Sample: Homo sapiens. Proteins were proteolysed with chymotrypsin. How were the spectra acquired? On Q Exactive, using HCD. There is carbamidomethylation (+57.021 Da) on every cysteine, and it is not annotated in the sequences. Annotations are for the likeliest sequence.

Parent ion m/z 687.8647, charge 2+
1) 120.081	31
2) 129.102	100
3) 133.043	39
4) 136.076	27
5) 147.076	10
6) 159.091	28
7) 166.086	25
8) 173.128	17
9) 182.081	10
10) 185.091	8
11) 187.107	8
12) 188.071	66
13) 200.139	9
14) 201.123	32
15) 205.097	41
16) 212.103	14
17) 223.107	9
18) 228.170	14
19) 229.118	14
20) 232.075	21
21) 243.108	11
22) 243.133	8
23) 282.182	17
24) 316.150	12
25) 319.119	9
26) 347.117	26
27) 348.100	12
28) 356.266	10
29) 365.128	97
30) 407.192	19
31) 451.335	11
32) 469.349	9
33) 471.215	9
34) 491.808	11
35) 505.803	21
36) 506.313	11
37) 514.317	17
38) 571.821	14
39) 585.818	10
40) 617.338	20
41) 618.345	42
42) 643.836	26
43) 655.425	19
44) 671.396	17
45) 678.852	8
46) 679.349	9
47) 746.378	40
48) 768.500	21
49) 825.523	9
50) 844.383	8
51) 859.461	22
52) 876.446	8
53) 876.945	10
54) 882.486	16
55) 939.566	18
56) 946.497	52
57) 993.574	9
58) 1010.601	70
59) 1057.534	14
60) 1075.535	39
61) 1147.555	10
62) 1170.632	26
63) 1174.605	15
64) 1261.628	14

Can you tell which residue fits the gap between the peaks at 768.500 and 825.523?
A residue mass of 57.021, that of glycine (G), matches the observed gap of 57.023.

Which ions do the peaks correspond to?
205.097 (y1 +W), 365.128 (y2 +C), 1147.555 (y10), 228.170 (b2 +KV), 356.266 (b3 +K), 469.349 (b4 +I), 768.500 (b7 +ADL), 825.523 (b8 +G), 939.566 (b9 +N), 1010.601 (b10 +A), 505.803 (b10++), 1170.632 (b11 +C), 585.818 (b11++), 347.117 (y2-H2O), 451.335 (b4-H2O), 993.574 (b10-NH3), 678.852 (parent-H2O++), 679.349 (parent-NH3++), 243.108 (internal GNA), 133.043 (C(cam) immonium), 159.091 (W immonium)

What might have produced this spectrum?
KVKIADLGNACW [almost certain]

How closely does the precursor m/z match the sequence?
The calculated m/z equals 687.8636; accordingly, the error equals +1.7 ppm.

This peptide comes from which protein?
SRSF protein kinase 1 (SRPK1, Q96SB4), residues 492 to 503.